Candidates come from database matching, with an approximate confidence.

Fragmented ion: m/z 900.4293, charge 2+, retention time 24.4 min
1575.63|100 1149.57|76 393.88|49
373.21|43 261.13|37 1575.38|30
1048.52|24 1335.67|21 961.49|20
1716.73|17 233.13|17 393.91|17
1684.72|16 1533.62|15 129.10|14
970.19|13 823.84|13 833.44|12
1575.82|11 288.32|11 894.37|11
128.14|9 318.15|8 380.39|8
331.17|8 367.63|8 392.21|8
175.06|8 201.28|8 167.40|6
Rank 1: M(+15.99)LGM(+15.99)SVTSGAGSTSKPEK
Certainty: 90%
Modified residues: oxidation on M1 and oxidation on M4
Chemical formula: C72H126N20O29S2
Monoisotopic mass: 1798.8441 Da
Cleavages seen: 8 of 17
From protein: LLGL domain-containing protein (A0A5K4FD99)
Residues: 1130-1147
Protein's organism: Schistosoma mansoni
Annotation: y3 373.21, y8 833.44, y10 961.49, y11 1048.52, y12 1149.57, y14 1335.67, b2 261.13, b3 318.15, y1-H2O 129.10, a2 233.13

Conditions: Sample: Schistosoma mansoni. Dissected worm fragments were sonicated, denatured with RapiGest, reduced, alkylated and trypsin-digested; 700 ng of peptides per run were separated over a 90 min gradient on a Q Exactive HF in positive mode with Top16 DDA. Conditions of this sample: material: esophageal fragment of adult worm; time: adult, 45 days after mouse infection. The digesting enzyme was trypsin. Spectrometer: Q Exactive HF.